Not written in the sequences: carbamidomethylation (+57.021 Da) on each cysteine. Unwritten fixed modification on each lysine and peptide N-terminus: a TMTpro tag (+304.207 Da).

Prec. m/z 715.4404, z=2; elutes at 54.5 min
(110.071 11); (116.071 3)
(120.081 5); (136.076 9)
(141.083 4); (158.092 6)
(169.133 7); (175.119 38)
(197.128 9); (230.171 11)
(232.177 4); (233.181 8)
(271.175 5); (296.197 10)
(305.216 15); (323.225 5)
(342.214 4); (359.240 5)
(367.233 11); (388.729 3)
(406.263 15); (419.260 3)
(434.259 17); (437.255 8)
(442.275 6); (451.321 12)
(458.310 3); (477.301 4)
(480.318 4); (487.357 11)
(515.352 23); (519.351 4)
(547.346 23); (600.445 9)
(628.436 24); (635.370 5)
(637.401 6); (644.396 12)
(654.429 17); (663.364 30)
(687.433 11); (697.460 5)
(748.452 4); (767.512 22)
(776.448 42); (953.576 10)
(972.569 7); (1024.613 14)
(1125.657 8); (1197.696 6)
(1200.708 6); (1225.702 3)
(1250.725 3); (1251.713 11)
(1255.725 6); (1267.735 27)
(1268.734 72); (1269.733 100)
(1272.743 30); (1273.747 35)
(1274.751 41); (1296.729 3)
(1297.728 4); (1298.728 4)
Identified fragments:
175.12	y1
359.24	y3
458.31	y4
654.43	y6
767.51	y7
953.58	y9
1024.61	y10
406.26	b1
477.30	b2
663.36	b4
776.45	b5
972.57	b7
158.09	y1-NH3
271.18	y2-NH3
342.21	y3-NH3
637.40	y6-NH3
635.37	a4
748.45	a5
296.20	internal PVV
367.23	internal PVVA
480.32	internal PVVAI
305.22	tag ion
Best hit: TAGEIPVVAIR
Confidence: 0.99
Formula: C58[13C]7H113N15[15N]2O18 | Monoisotopic mass: 1428.8625 Da | Mass error: +2.6 ppm | Bond coverage: 7 of 10 | Measured neutral mass: 1428.866 Da | Residues the ladder does not order: G3-E4, P6-V7, A9-I10

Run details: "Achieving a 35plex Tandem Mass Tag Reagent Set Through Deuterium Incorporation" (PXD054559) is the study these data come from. Sample: Homo sapiens. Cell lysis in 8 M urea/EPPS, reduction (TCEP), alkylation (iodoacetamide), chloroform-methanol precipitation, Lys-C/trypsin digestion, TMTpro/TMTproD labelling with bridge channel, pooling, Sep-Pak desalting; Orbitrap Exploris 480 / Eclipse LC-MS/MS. The sample: material: cells. The sample was digested using trypsin. Fragmentation: HCD.